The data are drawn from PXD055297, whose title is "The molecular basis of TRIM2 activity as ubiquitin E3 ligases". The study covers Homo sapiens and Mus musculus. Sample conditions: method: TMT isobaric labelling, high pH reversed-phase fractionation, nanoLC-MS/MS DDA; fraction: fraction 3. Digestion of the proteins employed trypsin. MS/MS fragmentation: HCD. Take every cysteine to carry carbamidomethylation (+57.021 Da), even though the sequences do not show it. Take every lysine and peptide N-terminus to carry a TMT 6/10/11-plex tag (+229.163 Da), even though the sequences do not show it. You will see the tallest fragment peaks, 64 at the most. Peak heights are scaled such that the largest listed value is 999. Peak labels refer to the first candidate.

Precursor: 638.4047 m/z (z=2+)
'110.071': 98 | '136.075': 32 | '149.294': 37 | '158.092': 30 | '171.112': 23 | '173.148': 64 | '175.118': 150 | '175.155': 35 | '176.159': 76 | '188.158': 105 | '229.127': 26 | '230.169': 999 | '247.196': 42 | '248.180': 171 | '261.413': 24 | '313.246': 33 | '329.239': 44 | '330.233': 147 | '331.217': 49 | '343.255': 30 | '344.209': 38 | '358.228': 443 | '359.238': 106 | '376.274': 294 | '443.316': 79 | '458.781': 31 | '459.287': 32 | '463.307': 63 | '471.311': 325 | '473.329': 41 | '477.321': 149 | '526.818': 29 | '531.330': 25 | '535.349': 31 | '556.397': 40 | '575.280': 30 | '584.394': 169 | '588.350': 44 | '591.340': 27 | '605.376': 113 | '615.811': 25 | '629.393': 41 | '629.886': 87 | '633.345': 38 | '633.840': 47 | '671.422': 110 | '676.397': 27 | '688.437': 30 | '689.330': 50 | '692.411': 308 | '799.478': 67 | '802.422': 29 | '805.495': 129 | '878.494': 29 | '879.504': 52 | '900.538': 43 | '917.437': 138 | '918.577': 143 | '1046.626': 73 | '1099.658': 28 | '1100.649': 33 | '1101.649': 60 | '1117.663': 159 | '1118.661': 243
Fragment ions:
  376.27 y1 +K
  477.32 y2 +T
  605.38 y3 +Q
  692.41 y4 +S
  805.50 y5 +I
  918.58 y6 +L
  358.23 b1 +Q
  471.31 b2 +L
  584.39 b3 +I
  671.42 b4 +S
  799.48 b5 +Q
  900.54 b6 +T
  588.35 y3-NH3
  330.23 a1
  443.32 a2
  556.40 a3
  629.39 parent-H2O++
  629.89 parent-NH3++
  230.17 intact tag
Matches:
  QLISQTK: near certain
Modifications: only the fixed ones
Bond coverage: 6 of 6
Precursor neutral mass: 1274.795 Da